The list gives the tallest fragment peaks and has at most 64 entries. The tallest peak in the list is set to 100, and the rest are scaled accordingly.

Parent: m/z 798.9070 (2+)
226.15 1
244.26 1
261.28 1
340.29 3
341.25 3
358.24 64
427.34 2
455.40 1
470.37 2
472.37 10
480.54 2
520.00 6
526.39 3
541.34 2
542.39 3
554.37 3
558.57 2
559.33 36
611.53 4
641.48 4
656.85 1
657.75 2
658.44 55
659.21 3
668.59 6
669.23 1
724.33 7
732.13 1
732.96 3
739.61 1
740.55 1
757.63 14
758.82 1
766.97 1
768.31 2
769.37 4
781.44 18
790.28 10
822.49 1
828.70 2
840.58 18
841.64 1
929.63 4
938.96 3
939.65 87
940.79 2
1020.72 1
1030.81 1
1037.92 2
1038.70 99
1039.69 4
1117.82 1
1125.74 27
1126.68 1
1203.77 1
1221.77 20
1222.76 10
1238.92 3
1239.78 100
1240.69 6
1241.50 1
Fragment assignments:
261.28 → y2 +QN
358.24 → y3 +P
472.37 → y4 +N
559.33 → y5 +S
658.44 → y6 +V
757.63 → y7 +V
828.70 → y8 +A
929.63 → y9 +T
480.54 → b2 +[+229.1629]-SY
668.59 → b4 +ST
769.37 → b5 +T
840.58 → b6 +A
939.65 → b7 +V
1038.70 → b8 +V
1125.74 → b9 +S
1239.78 → b10 +N
340.29 → y3-H2O
341.25 → y3-NH3
541.34 → y5-H2O
542.39 → y5-NH3
641.48 → y6-NH3
1020.72 → b8-H2O
1221.77 → b10-H2O
790.28 → prec-H2O²⁺
758.82 → y7 isotope
841.64 → b6 isotope
940.79 → b7 isotope
1039.69 → b8 isotope
1126.68 → b9 isotope
1240.69 → b10 isotope
Peptide call: [+229.1629]-SYSTTAVVSNPQN, 99%
Mods: a TMT 6/10/11-plex tag on the N-terminus; Elemental formula: C65[13C]4H110N17[15N]O25; Monoisotopic mass: 1595.7994 Da; Mass error: +0.0 ppm; Intensity explained: 87%; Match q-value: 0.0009; Organism: Mus musculus; Neutral mass: 1595.799 Da; Residues whose order the peaks leave open: S1-Y2, S3-T4, Q12-N13

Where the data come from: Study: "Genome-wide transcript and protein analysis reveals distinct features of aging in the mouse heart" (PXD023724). Sampled organism(s): Mus musculus. The sample: strain: Diversity Outbred; material: heart; mixed in run: 10 mice of ages 6, 12 and 18 months, both sexes. Proteins were proteolysed with trypsin. MS2 spectra: CID, acquired on Orbitrap Fusion. Fragments were measured at unit resolution, so match them within 0.5 m/z.